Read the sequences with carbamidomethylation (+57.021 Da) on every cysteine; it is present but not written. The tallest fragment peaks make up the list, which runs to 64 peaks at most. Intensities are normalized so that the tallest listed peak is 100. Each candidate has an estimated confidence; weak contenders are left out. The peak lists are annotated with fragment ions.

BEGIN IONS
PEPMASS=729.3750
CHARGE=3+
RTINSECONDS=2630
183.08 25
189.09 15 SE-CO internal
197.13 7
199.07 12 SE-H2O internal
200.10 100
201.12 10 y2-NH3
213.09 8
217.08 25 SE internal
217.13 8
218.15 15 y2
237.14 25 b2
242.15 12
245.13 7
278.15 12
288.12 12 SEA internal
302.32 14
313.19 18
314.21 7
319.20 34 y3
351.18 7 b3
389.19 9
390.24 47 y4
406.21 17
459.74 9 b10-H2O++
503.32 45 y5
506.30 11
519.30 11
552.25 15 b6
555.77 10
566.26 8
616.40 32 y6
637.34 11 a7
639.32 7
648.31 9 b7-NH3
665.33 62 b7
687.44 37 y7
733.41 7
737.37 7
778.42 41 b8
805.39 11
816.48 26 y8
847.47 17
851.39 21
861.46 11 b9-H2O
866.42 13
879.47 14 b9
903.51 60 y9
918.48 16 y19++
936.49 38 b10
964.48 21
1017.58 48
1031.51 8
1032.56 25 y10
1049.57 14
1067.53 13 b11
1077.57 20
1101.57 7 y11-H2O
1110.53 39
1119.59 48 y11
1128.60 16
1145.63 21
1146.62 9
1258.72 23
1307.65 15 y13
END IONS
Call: VHNSGGLLTGMSESEAILATAK, almost certain, 99%
Modifications: none; Precursor mass error: -0.8 ppm; Explained intensity: 56%; Backbone bonds with an ion: 17 of 21

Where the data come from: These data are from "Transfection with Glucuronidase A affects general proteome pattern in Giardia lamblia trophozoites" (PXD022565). The sample originates from Giardia duodenalis assemblage B. Conditions of this sample: strain: WBC6; material: trophozoites; genotype: wild type (untransfected); medium: modified TYI-S-33. Digestion: trypsin. Mass spectrometer Q Exactive HF, fragmentation HCD.